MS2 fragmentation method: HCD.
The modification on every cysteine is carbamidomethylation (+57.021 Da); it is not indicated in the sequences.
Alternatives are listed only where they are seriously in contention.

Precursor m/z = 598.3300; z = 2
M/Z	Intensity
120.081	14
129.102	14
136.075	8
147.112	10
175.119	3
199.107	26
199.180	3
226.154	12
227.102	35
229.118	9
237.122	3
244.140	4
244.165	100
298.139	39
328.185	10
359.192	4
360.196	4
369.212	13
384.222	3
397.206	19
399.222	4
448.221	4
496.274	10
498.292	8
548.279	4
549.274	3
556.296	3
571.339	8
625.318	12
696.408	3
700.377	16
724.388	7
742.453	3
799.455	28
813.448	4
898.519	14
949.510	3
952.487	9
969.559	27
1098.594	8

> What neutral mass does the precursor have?
Applying (m/z − 1.00728) × 2 yields 1194.645 Da.

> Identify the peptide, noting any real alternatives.
PEAVVEVLDPK
Match probability: 99%
Lower-ranked matches: -

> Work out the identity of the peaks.
y2 (244.165), b3 (298.139), b2 (227.102), y7 (799.455), y9 (969.559), a2 (199.107), b4 (397.206), y1-H2O (129.102), y8 (898.519), a4 (369.212), y2-H2O (226.154), b6 (625.318), int(VVE) (328.185), b5 (496.274), y1 (147.112), int(VE) (229.118), b9 (952.487), y10 (1098.594), y5 (571.339), b7 (724.388), int(EAVV) (399.222), y3 (359.192)

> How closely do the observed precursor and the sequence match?
The computed m/z is 598.3321; the error is therefore -3.5 ppm.

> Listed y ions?
y1, y2, y3, y5, y7, y8, y9 and y10.

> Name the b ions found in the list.
b2, b3, b4, b5, b6, b7 and b9.

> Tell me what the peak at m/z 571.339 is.
m/z 571.339 = y5; the last 5 residues (VLDPK), charge 1+.